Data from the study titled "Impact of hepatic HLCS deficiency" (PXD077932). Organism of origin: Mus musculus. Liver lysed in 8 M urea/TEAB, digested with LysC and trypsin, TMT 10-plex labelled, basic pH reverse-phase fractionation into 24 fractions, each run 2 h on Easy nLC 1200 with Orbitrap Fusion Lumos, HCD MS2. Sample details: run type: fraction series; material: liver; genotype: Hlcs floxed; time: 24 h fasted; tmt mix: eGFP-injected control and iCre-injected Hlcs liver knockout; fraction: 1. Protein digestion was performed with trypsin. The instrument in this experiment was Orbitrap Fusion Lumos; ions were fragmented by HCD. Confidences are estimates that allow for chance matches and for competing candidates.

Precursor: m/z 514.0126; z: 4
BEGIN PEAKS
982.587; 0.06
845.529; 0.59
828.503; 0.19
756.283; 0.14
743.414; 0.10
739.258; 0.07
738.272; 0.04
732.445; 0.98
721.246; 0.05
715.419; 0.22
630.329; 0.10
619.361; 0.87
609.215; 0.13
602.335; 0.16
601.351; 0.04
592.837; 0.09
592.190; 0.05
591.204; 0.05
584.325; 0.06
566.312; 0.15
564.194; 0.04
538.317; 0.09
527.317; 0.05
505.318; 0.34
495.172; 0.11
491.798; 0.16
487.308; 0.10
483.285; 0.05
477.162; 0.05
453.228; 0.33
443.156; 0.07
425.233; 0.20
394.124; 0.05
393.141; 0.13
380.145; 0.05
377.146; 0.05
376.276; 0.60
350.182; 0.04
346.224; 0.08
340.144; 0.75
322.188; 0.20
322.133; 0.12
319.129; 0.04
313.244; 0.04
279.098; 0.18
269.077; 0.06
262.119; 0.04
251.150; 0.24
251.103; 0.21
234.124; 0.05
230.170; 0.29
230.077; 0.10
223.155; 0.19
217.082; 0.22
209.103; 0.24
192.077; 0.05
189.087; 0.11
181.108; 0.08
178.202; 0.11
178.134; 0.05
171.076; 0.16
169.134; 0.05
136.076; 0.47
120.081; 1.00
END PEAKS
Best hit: TDYDNFLMAHLINEK(+229.16) (confidence 0.99)
PTMs: a TMT 6/10/11-plex tag on K15 | Chemical formula: C89[13C]4H142N21[15N]O28S | Calculated monoisotopic mass: 2052.0189 Da | Error: +1.2 ppm | Bonds covered: 13 of 14 | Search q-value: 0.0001
Annotated peaks:
120.08: imm F
732.45: y4
619.36: y3
340.14: internal-MAH
376.28: y1
845.53: y5
136.08: imm Y
505.32: y2
453.23: internal-LMAH
230.17: intact tag
209.10: internal-AH
251.15: internal-HL
217.08: b2
715.42: y4-17
251.10: internal-DY-28
322.19: internal-AHL
223.16: internal-HL-28
828.50: y5-17
279.10: internal-DY
491.80: y6^2
602.34: y3-17
756.28: b6
393.14: internal-YDN
609.22: b5
189.09: a2
495.17: b4
487.31: y2-18
230.08: internal-DN
592.84: y8^2
181.11: internal-AH-28
739.26: b6-17
982.59: y6
584.33: y8-17^2
483.29: y6-17^2
591.20: b5-18
477.16: b4-18
527.32: y7^2
380.15: b3
592.19: b5-17
394.12: internal-DYD
377.15: internal-DNF
234.12: internal-NF-28
262.12: internal-NF
601.35: y3-18
738.27: b6-18